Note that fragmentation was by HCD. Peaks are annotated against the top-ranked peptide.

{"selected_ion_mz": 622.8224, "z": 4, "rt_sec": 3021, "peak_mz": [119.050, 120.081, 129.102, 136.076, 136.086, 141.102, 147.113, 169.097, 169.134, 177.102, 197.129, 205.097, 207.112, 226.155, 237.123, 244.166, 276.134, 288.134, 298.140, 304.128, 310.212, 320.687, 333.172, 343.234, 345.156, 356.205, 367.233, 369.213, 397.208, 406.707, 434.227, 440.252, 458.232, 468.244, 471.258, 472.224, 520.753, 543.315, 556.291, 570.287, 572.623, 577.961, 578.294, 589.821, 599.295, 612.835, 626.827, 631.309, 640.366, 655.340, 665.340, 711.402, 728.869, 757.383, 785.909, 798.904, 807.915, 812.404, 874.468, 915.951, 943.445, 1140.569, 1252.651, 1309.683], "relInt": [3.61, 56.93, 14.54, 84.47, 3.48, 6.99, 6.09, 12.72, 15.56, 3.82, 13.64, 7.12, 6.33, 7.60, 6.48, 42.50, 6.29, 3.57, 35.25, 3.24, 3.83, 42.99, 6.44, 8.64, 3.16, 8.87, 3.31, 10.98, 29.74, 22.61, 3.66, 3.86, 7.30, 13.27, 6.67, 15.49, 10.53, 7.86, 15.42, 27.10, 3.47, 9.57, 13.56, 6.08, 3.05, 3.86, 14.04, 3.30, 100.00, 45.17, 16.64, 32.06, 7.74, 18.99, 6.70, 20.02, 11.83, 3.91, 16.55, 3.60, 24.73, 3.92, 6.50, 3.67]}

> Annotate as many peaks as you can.
y1 +K = 147.113; y2 +P = 244.166; y3 +V = 343.234; y5 +AE = 543.315; y6 +P = 640.366; y6 2+ = 320.687; y7 +A = 711.402; y7 2+ = 356.205; y8 +Y = 874.468; b4 = 471.258; b6 +GH = 665.340; b6 2+ = 333.172; b7 +F = 812.404; b7 2+ = 406.707; b8 +M = 943.445; b8 2+ = 472.224; b9 2+ +P = 520.753; b10 2+ +V = 570.287; b11 +L = 1252.651; b11 2+ = 626.827; b12 +G = 1309.683; b12 2+ = 655.340; b13 2+ +F = 728.869; b14 2+ +G = 757.383; b15 2+ +T = 807.915; y1-H2O = 129.102; y2-H2O = 226.155; b15-H2O 2+ = 798.904; b17-H2O 2+ = 915.951; int(AP-CO) = 141.102; int(AP) = 169.097; int(PV-CO) = 169.134; int(GF-CO) = 177.102; int(PV) = 197.129; int(GF) = 205.097; int(PAE) = 298.140; int(PVL) = 310.212; int(PVLG) = 367.233; int(PAEV) = 397.208; F immonium = 120.081; Y immonium = 136.076

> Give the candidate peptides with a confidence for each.
KLNDGHFMPVLGFGTYAPAEVPK
Conf.: 0.99